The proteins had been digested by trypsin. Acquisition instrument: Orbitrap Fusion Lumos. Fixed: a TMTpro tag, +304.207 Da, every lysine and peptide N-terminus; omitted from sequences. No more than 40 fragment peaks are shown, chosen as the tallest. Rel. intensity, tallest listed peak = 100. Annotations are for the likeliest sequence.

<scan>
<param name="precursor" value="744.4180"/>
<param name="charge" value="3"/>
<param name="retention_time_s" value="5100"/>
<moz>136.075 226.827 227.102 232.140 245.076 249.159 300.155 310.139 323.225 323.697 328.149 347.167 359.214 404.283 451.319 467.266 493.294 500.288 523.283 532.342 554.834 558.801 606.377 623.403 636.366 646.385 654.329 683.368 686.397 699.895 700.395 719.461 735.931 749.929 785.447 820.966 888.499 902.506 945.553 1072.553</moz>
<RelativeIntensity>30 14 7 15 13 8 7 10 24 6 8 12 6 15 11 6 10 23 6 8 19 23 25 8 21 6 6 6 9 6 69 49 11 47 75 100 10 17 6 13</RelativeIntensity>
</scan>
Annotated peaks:
m/z 719.461: b4
m/z 606.377: b3
m/z 232.140: y2
m/z 1072.553: y10
m/z 347.167: y3
m/z 493.294: b2
m/z 945.553: b6
m/z 654.329: y6
ID: STILPETIGLTFAVHN(+0.98)GR
Confidence in the match: probable
Molecular formula: C94[13C]7H164N24[15N]2O30 | Share of listed intensity explained: 18% | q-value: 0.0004 | Taxon: Bdellovibrio bacteriovorus